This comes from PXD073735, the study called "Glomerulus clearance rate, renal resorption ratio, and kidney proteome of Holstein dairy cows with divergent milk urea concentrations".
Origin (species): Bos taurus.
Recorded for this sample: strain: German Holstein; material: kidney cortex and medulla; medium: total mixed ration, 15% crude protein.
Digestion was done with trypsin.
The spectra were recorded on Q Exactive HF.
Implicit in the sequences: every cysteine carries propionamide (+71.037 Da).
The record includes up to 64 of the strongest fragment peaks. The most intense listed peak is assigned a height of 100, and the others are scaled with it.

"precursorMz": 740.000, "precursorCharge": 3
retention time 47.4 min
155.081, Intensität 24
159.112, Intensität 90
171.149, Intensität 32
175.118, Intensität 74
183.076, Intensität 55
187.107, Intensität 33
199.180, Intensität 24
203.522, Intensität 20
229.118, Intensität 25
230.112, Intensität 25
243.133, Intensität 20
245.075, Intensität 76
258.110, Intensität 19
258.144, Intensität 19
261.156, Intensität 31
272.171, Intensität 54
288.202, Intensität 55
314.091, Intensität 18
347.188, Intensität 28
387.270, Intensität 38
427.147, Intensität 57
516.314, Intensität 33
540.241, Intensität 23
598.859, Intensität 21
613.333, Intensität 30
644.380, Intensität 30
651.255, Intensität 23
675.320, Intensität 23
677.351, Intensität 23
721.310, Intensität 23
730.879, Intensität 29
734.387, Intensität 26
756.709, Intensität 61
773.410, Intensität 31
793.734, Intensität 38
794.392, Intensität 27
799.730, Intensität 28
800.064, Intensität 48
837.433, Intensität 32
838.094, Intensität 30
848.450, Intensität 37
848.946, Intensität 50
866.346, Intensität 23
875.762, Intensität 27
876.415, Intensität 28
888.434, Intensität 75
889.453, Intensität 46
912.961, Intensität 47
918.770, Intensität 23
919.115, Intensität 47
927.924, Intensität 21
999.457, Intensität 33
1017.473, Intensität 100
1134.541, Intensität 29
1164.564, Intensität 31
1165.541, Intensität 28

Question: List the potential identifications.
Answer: SVTQM[Oxidation]VM[Oxidation]GSTFEDEQEVIR
P(correct): 90%

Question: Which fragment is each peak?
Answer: 1017.47 is y(8)+, 159.11 is a(2)+, 888.43 is y(7)+, 175.12 is y(1)+, 288.20 is y(2)+, 387.27 is y(3)+, 516.31 is y(4)+, 187.11 is b(2)+, 999.46 is y(8)-H2O+, 1164.56 is y(9)+, 773.41 is y(6)+, 644.38 is y(5)+

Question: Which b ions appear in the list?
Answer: b2.

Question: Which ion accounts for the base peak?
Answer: Peak at m/z 1017.473, assigned y(8)+: the last 8 residues (EDEQEVIR), charge 1+.

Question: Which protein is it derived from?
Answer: Cytochrome P450 20A1 (CYP20A1, Q5E980), residues 175 to 193.

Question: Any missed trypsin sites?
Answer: There are none.